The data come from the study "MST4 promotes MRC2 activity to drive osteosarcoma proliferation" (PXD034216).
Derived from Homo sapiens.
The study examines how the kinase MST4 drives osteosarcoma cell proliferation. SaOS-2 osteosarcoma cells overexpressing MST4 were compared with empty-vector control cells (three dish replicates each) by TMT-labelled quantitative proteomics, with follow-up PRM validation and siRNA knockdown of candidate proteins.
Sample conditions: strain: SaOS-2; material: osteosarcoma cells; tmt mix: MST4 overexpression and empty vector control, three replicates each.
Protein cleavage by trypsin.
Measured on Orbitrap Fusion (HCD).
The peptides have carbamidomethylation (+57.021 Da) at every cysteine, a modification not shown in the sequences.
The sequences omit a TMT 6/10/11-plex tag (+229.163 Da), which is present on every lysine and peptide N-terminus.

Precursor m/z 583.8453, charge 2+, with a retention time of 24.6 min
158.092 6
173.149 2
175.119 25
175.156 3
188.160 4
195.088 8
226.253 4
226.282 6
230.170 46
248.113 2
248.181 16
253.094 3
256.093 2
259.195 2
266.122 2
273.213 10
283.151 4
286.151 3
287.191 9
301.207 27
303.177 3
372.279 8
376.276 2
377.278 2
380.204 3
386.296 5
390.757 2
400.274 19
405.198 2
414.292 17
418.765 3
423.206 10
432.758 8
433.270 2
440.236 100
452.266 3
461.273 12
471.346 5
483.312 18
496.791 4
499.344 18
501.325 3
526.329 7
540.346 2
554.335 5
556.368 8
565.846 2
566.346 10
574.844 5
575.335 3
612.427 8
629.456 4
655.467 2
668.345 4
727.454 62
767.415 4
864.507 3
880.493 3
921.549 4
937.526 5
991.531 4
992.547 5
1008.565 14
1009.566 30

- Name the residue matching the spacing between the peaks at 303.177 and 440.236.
  Here the gap is 137.059, a match for histidine (H) with its residue mass of 137.059.

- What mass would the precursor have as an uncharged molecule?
  It comes to 1165.676 Da, via (m/z − 1.00728) × 2.

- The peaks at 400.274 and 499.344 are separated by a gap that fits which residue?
  The spacing of 99.070 matches valine (V), whose residue mass is 99.068.

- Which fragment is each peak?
  175.119 is y1+ | 303.177 is y3+ | 440.236 is y4+ | 668.345 is y6+ | 767.415 is y7+ | 880.493 is y8+ | 287.191 is b1+ | 400.274 is b2+ | 499.344 is b3+ | 612.427 is b4+ | 727.454 is b5+ | 864.507 is b6+ | 432.758 is b6++ | 461.273 is b7++ | 496.791 is b8++ | 158.092 is y1-NH3+ | 286.151 is y3-NH3+ | 423.206 is y4-NH3+ | 452.266 is b7-H2O++ | 259.195 is a1+ | 372.279 is a2+ | 471.346 is a3+ | 574.844 is precursor-H2O++ | 575.335 is precursor-NH3++ | 195.088 is HG internal | 253.094 is DH internal | 266.122 is HGA internal | 230.170 is intact tag

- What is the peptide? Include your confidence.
  GLVLDHGAR, firm

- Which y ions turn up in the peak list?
  y1, y3, y4, y6, y7 and y8.

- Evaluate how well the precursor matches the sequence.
  The error is -0.9 ppm, given a calculated m/z of 583.8458.

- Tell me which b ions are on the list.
  b1, b2, b3, b4, b5, b6, b7 and b8.

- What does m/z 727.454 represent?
  You are looking at b5+ at m/z 727.454, which corresponds to the first 5 residues (GLVLD), charge 1+.